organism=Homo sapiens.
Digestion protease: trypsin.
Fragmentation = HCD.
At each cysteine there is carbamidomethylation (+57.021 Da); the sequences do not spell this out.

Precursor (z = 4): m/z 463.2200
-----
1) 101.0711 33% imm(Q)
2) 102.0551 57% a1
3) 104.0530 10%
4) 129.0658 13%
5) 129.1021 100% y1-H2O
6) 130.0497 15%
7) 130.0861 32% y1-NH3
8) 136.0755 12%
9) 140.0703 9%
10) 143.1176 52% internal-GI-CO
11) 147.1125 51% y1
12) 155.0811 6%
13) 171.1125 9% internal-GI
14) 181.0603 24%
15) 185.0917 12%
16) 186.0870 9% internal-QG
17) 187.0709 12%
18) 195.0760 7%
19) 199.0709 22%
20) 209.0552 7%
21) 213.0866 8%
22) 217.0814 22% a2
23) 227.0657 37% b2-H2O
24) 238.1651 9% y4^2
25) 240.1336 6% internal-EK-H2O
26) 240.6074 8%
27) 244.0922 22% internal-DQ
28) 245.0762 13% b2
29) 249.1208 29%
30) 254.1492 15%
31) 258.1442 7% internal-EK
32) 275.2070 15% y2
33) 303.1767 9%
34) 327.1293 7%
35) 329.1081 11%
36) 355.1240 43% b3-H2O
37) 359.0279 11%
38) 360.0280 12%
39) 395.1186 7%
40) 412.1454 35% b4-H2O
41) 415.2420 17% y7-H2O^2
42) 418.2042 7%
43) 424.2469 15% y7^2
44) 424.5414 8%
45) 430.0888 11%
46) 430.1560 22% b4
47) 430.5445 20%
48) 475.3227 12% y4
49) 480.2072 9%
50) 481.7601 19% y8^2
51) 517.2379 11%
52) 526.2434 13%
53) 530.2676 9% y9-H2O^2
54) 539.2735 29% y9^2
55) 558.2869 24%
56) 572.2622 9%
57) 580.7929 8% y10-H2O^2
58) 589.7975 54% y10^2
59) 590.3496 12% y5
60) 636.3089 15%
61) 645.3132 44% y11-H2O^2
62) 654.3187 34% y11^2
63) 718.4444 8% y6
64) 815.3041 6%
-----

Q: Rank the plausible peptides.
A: EDQGIETDDEKDSLKK, probability 99%